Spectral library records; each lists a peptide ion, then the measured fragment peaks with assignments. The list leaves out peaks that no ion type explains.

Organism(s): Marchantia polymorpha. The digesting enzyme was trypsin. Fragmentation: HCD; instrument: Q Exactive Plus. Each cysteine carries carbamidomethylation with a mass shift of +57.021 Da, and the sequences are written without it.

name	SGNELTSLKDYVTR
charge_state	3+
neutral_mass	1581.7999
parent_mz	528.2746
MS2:
102.055|6 (immonium E)
117.066|62 (a2)
127.050|8 (b2-H2O)
136.076|18 (immonium Y)
145.061|70 (b2)
172.071|12 (int. GN)
173.128|10 (int. SL-CO)
175.119|24 (y1)
187.144|8 (int. LT-CO)
189.087|6 (int. TS)
201.123|6 (int. SL)
215.139|18 (int. LT)
216.097|13 (int. NE-CO)
226.082|11 (int. NE-H2O)
241.093|7 (b3-H2O)
243.134|5 (int. EL)
244.092|34 (int. NE)
259.103|20 (b3)
276.166|17 (y2)
301.114|14 (int. GNE)
357.177|12 (int. NEL)
360.148|6 (a4)
371.118|6 (b4-NH3)
375.234|19 (y3)
388.147|13 (b4)
391.214|22 (y6++)
447.755|13 (y7++)
491.271|46 (y8++)
532.789|11 (y9-H2O++)
538.297|42 (y4)
541.795|100 (y9++)
589.335|9 (y10-H2O++)
598.337|68 (y10++)
653.324|73 (y5)
653.852|31 (y11-H2O++)
654.341|34 (y11-NH3++)
662.859|40 (y11++)
711.368|22 (y12-NH3++)
719.880|36 (y12++)
739.382|6 (y13-H2O++)
739.879|32 (y13-NH3++)
748.393|44 (y13++)
781.419|54 (y6)
894.502|18 (y7)
981.536|37 (y8)
1082.581|38 (y9)
Match confidence: near certain, 99%

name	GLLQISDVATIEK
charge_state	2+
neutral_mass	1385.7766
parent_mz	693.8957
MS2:
101.071|11 (immonium Q)
129.102|5 (y1-H2O)
130.086|3 (y1-NH3)
143.117|26 (a2)
147.112|9 (y1)
171.112|34 (b2)
199.180|4 (int. LL-CO)
201.122|3 (int. IS)
214.154|10 (int. LQ-CO)
227.175|4 (int. LL)
242.149|66 (int. LQ)
258.145|7 (y2-H2O)
276.154|12 (y2)
284.196|35 (b3)
355.233|5 (int. LLQ)
373.170|3 (int. SDVA)
384.259|3 (a4)
389.238|11 (y3)
395.227|6 (b4-NH3)
412.254|18 (b4)
490.286|20 (y4)
497.342|5 (a5)
525.339|6 (b5)
543.293|27 (y10-H2O++)
561.322|22 (y5)
600.329|3 (y11-NH3++)
660.391|14 (y6)
775.413|16 (y7)
862.448|100 (y8)
975.532|82 (y9)
1085.576|3 (y10-H2O)
1086.566|21 (y10-NH3)
1103.590|27 (y10)
Match confidence: near certain, 99%

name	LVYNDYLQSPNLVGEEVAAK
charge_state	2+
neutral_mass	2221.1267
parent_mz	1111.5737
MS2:
277.154|5 (int. YL)
278.113|12 (int. YN)
279.095|5 (int. DY)
289.186|26 (y3)
376.222|11 (b3)
388.254|12 (y4)
392.180|7 (int. DYL)
393.140|55 (int. YND)
506.223|15 (int. NDYL)
517.297|14 (y5)
556.202|10 (int. YNDY)
587.280|5 (b5-H2O)
588.264|15 (b5-NH3)
605.290|22 (b5)
646.340|6 (y6)
703.361|65 (y7)
740.360|9 (a6)
751.330|13 (b6-NH3)
768.354|17 (b6)
802.429|21 (y8)
864.413|7 (b7-NH3)
881.438|10 (b7)
915.509|9 (y9)
992.474|5 (b8-NH3)
1009.496|7 (b8)
1029.551|5 (y10)
1096.532|7 (b9)
1126.608|100 (y11)
1213.640|95 (y12)
1323.688|8 (y13-H2O)
1324.675|35 (y13-NH3)
1341.698|42 (y13)
1420.720|5 (b12)
1454.781|34 (y14)
1617.844|12 (y15)
1732.869|8 (y16)
Match confidence: near certain, 99%

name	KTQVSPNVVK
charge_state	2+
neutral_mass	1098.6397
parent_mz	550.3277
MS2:
101.071|8 (immonium Q)
101.108|5 (a1)
129.102|100 (y1-H2O)
130.086|22 (y1-NH3)
147.113|54 (y1)
185.092|4 (int. SP)
212.103|6 (int. PN)
212.138|7 (b2-H2O)
230.113|12 (int. TQ)
230.149|9 (b2)
246.180|19 (y2)
311.170|5 (int. PNV)
329.181|4 (int. TQV)
341.183|4 (b3-NH3)
429.281|4 (a4)
457.275|5 (b4)
541.317|12 (p-H2O++)
541.813|13 (p-NH3++)
556.344|12 (y5)
643.374|20 (y6)
742.445|23 (y7)
755.404|22 (b7)
836.465|5 (b8-H2O)
853.477|11 (y8-NH3)
854.473|25 (b8)
870.503|21 (y8)
953.538|14 (b9)
971.551|34 (y9)
Match confidence: near certain, 99%